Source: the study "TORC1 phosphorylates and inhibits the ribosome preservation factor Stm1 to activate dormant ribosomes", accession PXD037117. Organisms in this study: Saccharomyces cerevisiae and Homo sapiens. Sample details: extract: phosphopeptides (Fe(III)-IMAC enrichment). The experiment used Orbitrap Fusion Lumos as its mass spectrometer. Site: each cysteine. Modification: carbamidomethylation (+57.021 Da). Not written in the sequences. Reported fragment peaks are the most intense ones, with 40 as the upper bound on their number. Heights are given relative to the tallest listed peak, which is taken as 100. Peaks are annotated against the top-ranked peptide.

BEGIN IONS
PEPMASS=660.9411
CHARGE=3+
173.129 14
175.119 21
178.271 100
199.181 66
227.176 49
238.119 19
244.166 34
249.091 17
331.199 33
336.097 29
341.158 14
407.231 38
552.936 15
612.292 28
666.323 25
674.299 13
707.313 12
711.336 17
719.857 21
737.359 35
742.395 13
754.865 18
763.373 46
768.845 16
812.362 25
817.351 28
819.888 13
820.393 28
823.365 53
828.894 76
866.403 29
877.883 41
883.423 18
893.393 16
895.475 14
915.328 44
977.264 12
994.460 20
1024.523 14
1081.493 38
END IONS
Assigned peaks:
175.119	y1
666.323	y5
737.359	y6
866.403	y7
994.460	y8
1081.493	y9
823.365	y14^2
336.097	b3
893.393	y16-98^2
238.119	b3-98
Candidate: PGT[Phospho]PSDHQSQEASQFER [very high]
Formula: C78H118N25O34P | Mass error: +0.2 ppm | Intensity explained: 24% | Bonds covered: 7 of 16 | Precursor neutral mass: 1979.801 Da | Order taken from the database: P1-T3, P4-Q8, S13-E16